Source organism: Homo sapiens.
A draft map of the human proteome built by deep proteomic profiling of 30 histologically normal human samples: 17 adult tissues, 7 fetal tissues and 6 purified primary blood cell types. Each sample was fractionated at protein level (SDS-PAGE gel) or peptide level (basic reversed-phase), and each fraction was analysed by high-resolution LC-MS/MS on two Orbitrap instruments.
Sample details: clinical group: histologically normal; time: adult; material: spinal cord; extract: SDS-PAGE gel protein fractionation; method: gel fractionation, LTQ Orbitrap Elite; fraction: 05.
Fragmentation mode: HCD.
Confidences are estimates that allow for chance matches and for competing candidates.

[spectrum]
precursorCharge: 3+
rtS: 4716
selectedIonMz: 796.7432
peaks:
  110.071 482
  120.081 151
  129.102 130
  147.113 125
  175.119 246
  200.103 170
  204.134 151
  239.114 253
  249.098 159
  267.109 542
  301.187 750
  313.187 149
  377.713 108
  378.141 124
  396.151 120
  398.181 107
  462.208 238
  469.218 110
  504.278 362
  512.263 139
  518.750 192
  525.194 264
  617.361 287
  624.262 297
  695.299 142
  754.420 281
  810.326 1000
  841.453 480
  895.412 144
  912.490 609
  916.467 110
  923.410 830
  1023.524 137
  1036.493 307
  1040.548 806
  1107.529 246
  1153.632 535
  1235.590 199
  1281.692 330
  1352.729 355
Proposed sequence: HEEEVADLLAQIQASHITVER - almost certain, 99%
Theoretical neutral mass: 2387.2081 Da | Precursor error: -0.1 ppm | Protein: Neurofilament medium polypeptide (NEFM, P07197) | Protein positions: 238-258 | Residues whose order the peaks leave open: H1-E2, T18-E20
Ions assigned: 110.071 is imm H, 175.119 is y1, 200.103 is internal-AQ, 239.114 is a2, 249.098 is b2-H2O, 267.109 is b2, 313.187 is internal-LAQ, 377.713 is y6(2+), 378.141 is b3-H2O, 396.151 is b3, 462.208 is b8(2+), 504.278 is y4, 512.263 is y9-NH3(2+), 518.750 is b9(2+), 525.194 is b4, 617.361 is y5, 624.262 is b5, 695.299 is b6, 754.420 is y6, 810.326 is b7, 841.453 is y7, 895.412 is a8, 912.490 is y8, 923.410 is b8, 1023.524 is y9-NH3, 1036.493 is b9, 1040.548 is y9, 1107.529 is b10, 1153.632 is y10, 1235.590 is b11, 1281.692 is y11, 1352.729 is y12